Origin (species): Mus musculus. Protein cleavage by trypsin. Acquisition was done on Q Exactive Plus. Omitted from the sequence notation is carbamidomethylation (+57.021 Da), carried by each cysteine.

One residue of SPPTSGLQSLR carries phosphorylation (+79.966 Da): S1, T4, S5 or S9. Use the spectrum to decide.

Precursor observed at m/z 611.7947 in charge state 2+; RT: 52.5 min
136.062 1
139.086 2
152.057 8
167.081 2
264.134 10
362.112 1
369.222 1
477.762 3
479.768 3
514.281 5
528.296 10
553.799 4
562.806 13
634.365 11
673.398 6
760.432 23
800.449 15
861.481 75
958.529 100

The modification is on S1: S[Phospho]PPTSGLQSLR. The observation of y10(2+) at 528.296, y8 at 861.481 and y9 at 958.529 is consistent with S1 and inconsistent with T4. On the basis of y7 at 760.432, y8 at 861.481 and y9 at 958.529, the site that fits is S1, not S5. Judged by y7 at 760.432, y8 at 861.481 and y9 at 958.529, the fit is to S1 and not to S9.

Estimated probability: 99%
Peak labels:
| m/z | ion |
|---|---|
| 673.398 | y6 |
| 760.432 | y7 |
| 861.481 | y8 |
| 958.529 | y9 |
| 479.768 | y9(2+) |
| 528.296 | y10(2+) |
| 362.112 | b3 |
| 167.081 | b2-98 |
| 264.134 | b3-98 |
| 562.806 | precursor-98(2+) |